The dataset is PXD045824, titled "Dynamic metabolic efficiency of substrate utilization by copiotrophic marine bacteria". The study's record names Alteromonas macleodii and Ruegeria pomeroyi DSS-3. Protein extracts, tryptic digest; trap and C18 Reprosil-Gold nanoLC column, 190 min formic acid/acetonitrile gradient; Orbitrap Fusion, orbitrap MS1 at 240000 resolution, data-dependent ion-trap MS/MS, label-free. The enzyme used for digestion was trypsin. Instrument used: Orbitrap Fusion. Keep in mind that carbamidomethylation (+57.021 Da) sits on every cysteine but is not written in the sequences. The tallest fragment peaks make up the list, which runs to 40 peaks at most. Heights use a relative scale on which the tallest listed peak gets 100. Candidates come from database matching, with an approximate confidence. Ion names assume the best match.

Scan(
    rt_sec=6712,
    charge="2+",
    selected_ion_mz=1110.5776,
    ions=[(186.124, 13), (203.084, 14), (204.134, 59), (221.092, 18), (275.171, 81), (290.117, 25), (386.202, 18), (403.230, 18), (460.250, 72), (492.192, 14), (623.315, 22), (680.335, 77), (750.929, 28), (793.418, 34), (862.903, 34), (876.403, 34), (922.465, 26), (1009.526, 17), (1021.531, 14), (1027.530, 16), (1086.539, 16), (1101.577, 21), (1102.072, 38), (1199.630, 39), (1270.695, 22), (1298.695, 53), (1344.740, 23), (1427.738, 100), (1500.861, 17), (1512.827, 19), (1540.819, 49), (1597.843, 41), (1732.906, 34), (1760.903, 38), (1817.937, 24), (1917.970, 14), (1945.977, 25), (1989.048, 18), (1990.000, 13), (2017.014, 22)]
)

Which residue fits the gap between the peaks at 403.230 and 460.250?
The observed gap, 57.020, agrees with the residue mass of glycine (G), 57.021.

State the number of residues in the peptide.
Residue count: 21.

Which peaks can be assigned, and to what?
y2 +GK: 204.134
y3 +A: 275.171
y4 +Q: 403.230
y5 +G: 460.250
y6 +Y: 623.315
y7 +G: 680.335
y8 +I: 793.418
y9 +E: 922.465
y10 +V: 1021.531
y13 +PLL: 1344.740
y14 +R: 1500.861
y14++: 750.929
b2 +AM: 203.084
b3 +S: 290.117
b5 +MA: 492.192
b8 +IDR: 876.403
b10 +PL: 1086.539
b11 +L: 1199.630
b12 +V: 1298.695
b13 +E: 1427.738
b14 +I: 1540.819
b15 +G: 1597.843
b16 +Y: 1760.903
b17 +G: 1817.937
b18 +Q: 1945.977
b19 +A: 2017.014
y2-H2O: 186.124
y4-NH3: 386.202
a12: 1270.695
a14: 1512.827
a16: 1732.906
precursor-H2O++: 1101.577
precursor-NH3++: 1102.072
int. GY: 221.092

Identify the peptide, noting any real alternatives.
AMSMAIDRPLLVEIGYGQAGK (confident)

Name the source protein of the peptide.
Peptide/opine/nickel uptake family ABC transporter, periplasmic substrate-binding protein (SPO2814, Q5LPN4, Ruegeria pomeroyi), residues 328 to 348.

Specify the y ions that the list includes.
y2, y3, y4, y5, y6, y7, y8, y9, y10, y13 and y14.